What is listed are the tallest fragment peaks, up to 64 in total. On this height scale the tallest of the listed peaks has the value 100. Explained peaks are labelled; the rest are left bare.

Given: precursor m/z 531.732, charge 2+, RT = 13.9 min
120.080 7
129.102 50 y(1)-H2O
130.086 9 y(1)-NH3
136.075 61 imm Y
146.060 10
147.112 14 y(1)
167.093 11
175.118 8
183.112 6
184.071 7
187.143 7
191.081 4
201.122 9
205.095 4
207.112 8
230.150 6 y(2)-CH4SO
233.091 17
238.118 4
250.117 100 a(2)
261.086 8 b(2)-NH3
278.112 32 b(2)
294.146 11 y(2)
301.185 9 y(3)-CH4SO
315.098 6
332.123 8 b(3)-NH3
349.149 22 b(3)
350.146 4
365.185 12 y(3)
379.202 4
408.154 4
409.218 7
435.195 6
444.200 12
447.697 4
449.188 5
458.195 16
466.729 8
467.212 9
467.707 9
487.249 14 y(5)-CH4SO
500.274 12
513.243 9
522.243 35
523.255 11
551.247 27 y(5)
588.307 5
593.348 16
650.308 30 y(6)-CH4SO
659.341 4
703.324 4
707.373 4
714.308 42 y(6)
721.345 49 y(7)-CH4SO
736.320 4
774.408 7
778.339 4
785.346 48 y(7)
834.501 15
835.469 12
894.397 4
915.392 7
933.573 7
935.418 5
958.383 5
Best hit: NYAYGEAM(ox)K
How sure: 0.99
PTMs: oxidation on M8
Calculated monoisotopic mass: 1061.4488 Da
Explained intensity: 60%
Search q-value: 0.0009
Precursor neutral mass: 1061.449 Da

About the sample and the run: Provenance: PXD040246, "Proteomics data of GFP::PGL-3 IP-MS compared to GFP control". The material is from Caenorhabditis elegans. Conditions of this sample: material: embryos; treatment: heat stress (26 °C); extract: GFP-Trap immunoprecipitation. The sample was digested using trypsin. Run on Orbitrap Exploris 480, fragmented with HCD.